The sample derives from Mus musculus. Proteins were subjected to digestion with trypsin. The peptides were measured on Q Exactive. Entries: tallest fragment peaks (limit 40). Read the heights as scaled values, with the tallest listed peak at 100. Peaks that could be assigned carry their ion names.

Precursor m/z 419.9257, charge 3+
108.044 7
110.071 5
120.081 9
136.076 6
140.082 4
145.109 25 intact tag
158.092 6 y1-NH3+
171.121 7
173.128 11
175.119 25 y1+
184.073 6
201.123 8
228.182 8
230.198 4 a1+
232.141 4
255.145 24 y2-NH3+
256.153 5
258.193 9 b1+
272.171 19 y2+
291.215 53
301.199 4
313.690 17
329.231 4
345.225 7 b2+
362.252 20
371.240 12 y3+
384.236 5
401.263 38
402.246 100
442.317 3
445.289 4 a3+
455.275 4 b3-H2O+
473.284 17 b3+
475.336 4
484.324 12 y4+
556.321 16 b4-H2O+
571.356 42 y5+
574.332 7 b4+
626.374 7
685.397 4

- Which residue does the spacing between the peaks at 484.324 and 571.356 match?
  Here the gap is 87.032, a match for serine (S) with its residue mass of 87.032.

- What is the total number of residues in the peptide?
  It contains 10 residues.

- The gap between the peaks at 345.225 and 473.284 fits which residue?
  They sit 128.059 apart, and that matches glutamine (Q) (residue mass 128.059).

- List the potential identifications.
  (itraq4)-LSQTLSLVPR
ID confidence: 0.99

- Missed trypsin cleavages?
  No site was missed.

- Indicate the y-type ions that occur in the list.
  y1, y2, y3, y4 and y5.